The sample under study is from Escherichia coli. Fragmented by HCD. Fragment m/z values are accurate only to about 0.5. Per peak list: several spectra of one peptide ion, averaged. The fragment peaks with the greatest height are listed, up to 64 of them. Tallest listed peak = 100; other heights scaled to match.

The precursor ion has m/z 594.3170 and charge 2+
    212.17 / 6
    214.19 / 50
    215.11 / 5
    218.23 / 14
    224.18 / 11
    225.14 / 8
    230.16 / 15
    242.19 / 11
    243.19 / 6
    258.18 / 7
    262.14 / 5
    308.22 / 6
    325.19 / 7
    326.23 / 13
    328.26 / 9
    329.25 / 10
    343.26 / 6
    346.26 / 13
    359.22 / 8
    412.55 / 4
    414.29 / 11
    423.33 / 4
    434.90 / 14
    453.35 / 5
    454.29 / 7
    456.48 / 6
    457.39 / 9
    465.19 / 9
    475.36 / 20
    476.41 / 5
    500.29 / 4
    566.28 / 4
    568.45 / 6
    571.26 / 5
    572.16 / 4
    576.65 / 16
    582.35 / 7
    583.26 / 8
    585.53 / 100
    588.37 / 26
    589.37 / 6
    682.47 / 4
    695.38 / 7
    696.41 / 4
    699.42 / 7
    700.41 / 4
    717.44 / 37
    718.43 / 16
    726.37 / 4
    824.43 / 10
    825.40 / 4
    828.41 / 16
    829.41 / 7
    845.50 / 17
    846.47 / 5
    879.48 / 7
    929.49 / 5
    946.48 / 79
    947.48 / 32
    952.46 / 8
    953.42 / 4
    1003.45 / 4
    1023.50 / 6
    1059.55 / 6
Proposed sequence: QITQELEQAK
Assignment confidence: 0.99
Could also be: none
Modifications: none | Chemical formula: C50H86N14O19 | Monoisotopic mass: 1186.6194 Da | Taxon: Escherichia coli
Fragment assignments: 214.19: a2 | 218.23: y2 | 224.18: b2-18 | 242.19: b2 | 325.19: b3-18 | 326.23: b3-17 | 328.26: y3-18 | 329.25: y3-17 | 343.26: b3 | 346.26: y3 | 359.22: y6(2+) | 414.29: y7-18(2+) | 423.33: y7(2+) | 453.35: b4-18 | 454.29: b4-17 | 457.39: y4-18 | 475.36: y4 | 476.41: y4+i | 582.35: b5-18 | 583.26: b5-17 | 585.53: precursor-18(2+) | 588.37: y5 | 589.37: y5+i | 695.38: b6-18 | 699.42: y6-18 | 717.44: y6 | 718.43: y6+i | 824.43: b7-18 | 828.41: y7-17 | 829.41: y7-17+i | 845.50: y7 | 846.47: y7+i | 929.49: y8-17 | 946.48: y8 | 947.48: y8+i | 952.46: b8-18 | 1023.50: b9-18 | 1059.55: y9